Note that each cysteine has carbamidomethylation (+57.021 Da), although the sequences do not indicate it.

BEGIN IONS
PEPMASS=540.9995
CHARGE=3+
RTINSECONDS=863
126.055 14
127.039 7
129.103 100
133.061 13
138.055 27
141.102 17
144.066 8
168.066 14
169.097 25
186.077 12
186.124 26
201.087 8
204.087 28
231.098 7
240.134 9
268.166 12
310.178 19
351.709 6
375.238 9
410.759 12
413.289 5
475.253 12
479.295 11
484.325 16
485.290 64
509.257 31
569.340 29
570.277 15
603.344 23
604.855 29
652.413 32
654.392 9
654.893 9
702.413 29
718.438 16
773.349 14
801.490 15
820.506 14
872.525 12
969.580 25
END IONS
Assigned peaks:
y4: 475.253
y5: 603.344
y6: 702.413
y6^2+: 351.709
y7: 801.490
y8: 872.525
y9: 969.580
y9^2+: 485.290
y11^2+: 569.340
y12^2+: 604.855
y13^2+: 654.392
y14^2+: 718.438
y14^3+: 479.295
b2: 186.124
b4: 413.289
b5: 484.325
b7: 652.413
b8^2+: 375.238
b9: 820.506
b9^2+: 410.759
y2-H2O: 201.087
b2-NH3: 169.097
int(APA): 240.134
int(VAP): 268.166
y13^2+ 13C: 654.893
Possible sequences:
1) GKKVAPAPAVVKKQEA (99%)
Theoretical neutral mass: 1619.9723 Da
Precursor error: +2.7 ppm
Explained intensity: 58%
Cleavages seen: 10 of 15
Protein: Large ribosomal subunit protein eL8 (RPL7A, P62424)
Observed mass: 1619.977 Da

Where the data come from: The origin of the sample is Homo sapiens. Recorded for this sample: material: breast milk. Fragmented using HCD.